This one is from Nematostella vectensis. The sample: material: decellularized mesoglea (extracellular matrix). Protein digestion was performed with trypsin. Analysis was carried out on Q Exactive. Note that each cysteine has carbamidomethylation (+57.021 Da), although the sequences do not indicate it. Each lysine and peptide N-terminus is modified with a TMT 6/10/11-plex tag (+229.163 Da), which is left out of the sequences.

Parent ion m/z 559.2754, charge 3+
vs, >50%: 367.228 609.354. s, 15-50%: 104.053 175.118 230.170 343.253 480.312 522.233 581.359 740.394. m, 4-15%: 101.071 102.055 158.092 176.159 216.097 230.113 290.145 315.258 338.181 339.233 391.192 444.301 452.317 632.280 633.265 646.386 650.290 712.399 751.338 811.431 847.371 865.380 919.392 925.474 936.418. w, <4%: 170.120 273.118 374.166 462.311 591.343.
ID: HLEMANTQMTDR
Estimated confidence: 99%
Other possibilities: n/a
Explained intensity: 89%
Bonds covered: 11 of 11
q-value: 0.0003
Source protein: Tropomodulin (NEMVEDRAFT_v1g102755, A7S397)
Residues: 224-235
Taxon: Nematostella vectensis
Neutral mass: 1674.804 Da
Residues the ladder does not order: none
Labelled peaks:
mz,ion
101.071,imm. Q
102.055,imm. E
104.053,imm. M
158.092,y1-NH3
175.118,y1
216.097,internal NT
230.113,internal TQ
230.170,whole tag
273.118,y2-NH3
290.145,y2
339.233,a1
367.228,b1
374.166,y3-NH3
391.192,y3
452.317,a2
480.312,b2
522.233,y4
581.359,a3
591.343,b3-H2O
609.354,b3
632.280,y5-H2O
633.265,y5-NH3
650.290,y5
712.399,a4
740.394,b4
751.338,y6
811.431,b5
847.371,y7-H2O
865.380,y7
919.392,y8-NH3
925.474,b6
936.418,y8